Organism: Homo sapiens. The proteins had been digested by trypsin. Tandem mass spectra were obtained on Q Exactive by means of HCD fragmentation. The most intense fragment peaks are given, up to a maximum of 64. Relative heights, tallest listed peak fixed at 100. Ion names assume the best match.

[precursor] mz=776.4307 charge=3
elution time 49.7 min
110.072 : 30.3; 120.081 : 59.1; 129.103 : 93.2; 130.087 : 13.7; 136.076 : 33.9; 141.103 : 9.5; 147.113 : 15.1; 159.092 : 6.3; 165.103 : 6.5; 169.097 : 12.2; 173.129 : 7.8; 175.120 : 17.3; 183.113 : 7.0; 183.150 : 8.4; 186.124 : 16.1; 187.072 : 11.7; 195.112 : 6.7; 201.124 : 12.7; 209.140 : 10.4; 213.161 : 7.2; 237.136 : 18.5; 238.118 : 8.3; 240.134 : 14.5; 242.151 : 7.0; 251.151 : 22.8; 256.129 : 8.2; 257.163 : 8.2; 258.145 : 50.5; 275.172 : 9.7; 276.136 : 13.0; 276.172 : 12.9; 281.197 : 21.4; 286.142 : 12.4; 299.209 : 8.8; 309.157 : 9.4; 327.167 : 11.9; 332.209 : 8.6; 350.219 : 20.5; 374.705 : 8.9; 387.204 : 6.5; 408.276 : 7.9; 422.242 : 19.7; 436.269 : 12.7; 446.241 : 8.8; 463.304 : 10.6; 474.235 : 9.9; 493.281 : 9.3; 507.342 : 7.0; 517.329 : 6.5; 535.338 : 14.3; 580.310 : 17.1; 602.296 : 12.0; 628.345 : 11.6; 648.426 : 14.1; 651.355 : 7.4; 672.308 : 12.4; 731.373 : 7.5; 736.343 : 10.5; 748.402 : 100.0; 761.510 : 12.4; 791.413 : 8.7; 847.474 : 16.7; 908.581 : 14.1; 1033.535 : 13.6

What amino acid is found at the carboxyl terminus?
K = lysine.

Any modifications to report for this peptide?
No modification to report.

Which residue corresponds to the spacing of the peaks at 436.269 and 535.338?
The observed gap, 99.069, agrees with the residue mass of valine (V), 99.068.

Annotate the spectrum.
147.11 y1+ +K | 275.17 y2+ +Q | 422.24 y3+ +F | 493.28 y4+ +A | 580.31 y5+ +S | 651.36 y6+ +A | 748.40 y7+ +P | 374.71 y7++ | 847.47 y8+ +V | 1033.54 y10+ +GE | 186.12 b2+ +GK | 299.21 b3+ +L | 436.27 b4+ +H | 535.34 b5+ +V | 648.43 b6+ +L | 761.51 b7+ +L | 908.58 b8+ +F | 129.10 y1-H2O+ | 130.09 y1-NH3+ | 257.16 y2-H2O+ | 258.15 y2-NH3+ | 731.37 y7-NH3+ | 169.10 b2-NH3+ | 281.20 b3-H2O+ | 141.10 b3-H2O++ | 517.33 b5-H2O+ | 408.28 a4+ | 507.34 a5+ | 187.07 int EG | 209.14 int HV-CO | 213.16 int VL | 237.14 int HV | 238.12 int PAS-H2O | 251.15 int LH | 256.13 int PAS | 276.14 int FQ | 276.17 int FK | 286.14 int GEV | 327.17 int PASA | 350.22 int LHV | 463.30 int LHVL | 474.24 int PASAF | 602.30 int PASAFQ | 110.07 immonium H | 120.08 immonium F

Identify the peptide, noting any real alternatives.
GKLHVLLFKEEGEVPASAFQK [99%]

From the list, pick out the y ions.
y1, y2, y3, y4, y5, y6, y7, y8 and y10.

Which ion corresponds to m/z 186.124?
It is b2+ at m/z 186.124: the first 2 residues (GK), charge 1+.

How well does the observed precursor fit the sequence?
Calculation gives m/z 776.4301, hence an error of +0.8 ppm.